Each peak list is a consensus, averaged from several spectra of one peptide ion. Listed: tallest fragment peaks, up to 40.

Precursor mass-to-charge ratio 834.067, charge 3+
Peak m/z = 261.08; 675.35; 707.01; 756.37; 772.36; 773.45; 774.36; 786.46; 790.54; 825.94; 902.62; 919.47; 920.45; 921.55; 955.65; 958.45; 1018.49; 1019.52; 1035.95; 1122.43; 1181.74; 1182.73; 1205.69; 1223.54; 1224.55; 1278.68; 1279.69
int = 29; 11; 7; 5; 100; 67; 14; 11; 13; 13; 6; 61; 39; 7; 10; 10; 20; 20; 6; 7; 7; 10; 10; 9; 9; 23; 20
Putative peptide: WDLPLSDMYTPYVFPSENGLR
Confidence in the match: 90%
Molecular formula: C116H166N26O34S
Explained intensity: 53%
From protein: Beta-galactosidase (lacZ, P00722)
Taxon: Escherichia coli
Assignments: 675.35 (y6), 772.36 (y7), 919.47 (y8), 1018.49 (y9), 1181.74 (y10), 1278.68 (y11), 958.45 (b8), 920.45 (y8 M+1), 1279.69 (y11 M+1)

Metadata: Derived from Escherichia coli. MS/MS fragmentation: HCD. The fragment scans are low resolution (about ±0.5 m/z).